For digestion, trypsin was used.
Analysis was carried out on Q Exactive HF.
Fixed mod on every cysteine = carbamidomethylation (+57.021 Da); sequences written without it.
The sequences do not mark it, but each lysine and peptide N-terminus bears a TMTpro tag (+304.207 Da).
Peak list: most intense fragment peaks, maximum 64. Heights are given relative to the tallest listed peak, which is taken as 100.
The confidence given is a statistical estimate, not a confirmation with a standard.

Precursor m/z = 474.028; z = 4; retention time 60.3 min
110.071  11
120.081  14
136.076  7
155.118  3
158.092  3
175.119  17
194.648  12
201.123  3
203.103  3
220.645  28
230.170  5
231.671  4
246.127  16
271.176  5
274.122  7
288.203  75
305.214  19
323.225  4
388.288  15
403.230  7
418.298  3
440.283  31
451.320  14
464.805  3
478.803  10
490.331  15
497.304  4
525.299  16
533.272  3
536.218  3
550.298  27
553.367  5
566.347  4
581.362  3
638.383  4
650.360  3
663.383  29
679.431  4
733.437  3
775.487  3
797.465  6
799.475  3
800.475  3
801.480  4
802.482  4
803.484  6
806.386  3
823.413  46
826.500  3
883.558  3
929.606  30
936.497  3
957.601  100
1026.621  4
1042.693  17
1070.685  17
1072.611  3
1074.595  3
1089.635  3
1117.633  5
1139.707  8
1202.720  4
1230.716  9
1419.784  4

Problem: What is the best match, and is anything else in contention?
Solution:
1) KGYICIFDIR: 99%

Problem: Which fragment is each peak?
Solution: imm(F) at 120.081; imm(Y) at 136.076; y1-NH3 at 158.092; y1 at 175.119; internal IC-CO at 246.127; y2-NH3 at 271.176; internal IC at 274.122; y2 at 288.203; tag ion at 305.214; y3 at 403.230; y4-NH3 at 533.272; internal CIFD at 536.218; y4 at 550.298; y5 at 663.383; y6-NH3 at 806.386; y6 at 823.413; a3 at 929.606; y7 at 936.497; b3 at 957.601; a4 at 1042.693; b4 at 1070.685; a5 at 1202.720; b5 at 1230.716

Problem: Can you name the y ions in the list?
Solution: y1, y2, y3, y4, y5, y6 and y7.

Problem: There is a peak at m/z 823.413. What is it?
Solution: That's y6 at m/z 823.413, in other words the last 6 residues (CIFDIR), charge 1+.